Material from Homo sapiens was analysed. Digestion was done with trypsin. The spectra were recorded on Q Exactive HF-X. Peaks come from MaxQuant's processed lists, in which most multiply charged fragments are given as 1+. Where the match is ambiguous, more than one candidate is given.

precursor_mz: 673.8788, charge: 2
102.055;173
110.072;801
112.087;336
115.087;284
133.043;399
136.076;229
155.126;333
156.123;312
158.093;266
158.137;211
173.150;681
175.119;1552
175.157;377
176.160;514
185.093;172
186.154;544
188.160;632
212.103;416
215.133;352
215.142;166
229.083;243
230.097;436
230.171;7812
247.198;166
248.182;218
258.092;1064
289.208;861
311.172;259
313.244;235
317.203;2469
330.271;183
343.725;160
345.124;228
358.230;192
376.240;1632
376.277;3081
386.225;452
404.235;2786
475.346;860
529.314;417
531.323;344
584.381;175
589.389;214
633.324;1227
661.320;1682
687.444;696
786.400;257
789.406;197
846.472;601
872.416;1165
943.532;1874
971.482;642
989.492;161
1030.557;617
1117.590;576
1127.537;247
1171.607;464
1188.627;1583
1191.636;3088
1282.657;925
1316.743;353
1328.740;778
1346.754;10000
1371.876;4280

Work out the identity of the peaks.
y1 +K(+229.16) at 376.277, y2 +V at 475.346, y3 +N at 589.389, y4 2+ +P at 343.725, y5 +C(+57.02) at 846.472, y6 +P at 943.532, y7 +S at 1030.557, b1 +(+229.16)-S at 317.203, b2 +S at 404.235, b4 +PC(+57.02) at 661.320, b6 +PN at 872.416, b7 +V at 971.482, b2-H2O at 386.225, a1 at 289.208, a2 at 376.240, a4 at 633.324, parent at 1346.754, internal PNV at 311.172, internal SPC(+57.02) at 345.124, imm C(cam) at 133.043, cleaved tag at 230.171

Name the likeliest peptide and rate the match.
1) (+229.16)-SSPC(+57.02)PNVK(+229.16): 0.99

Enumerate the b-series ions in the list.
b1, b2, b4, b6 and b7.

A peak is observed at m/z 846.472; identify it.
The m/z 846.472 peak is y5, meaning the last 5 residues (CPNVK), charge 1+.

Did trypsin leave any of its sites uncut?
None present.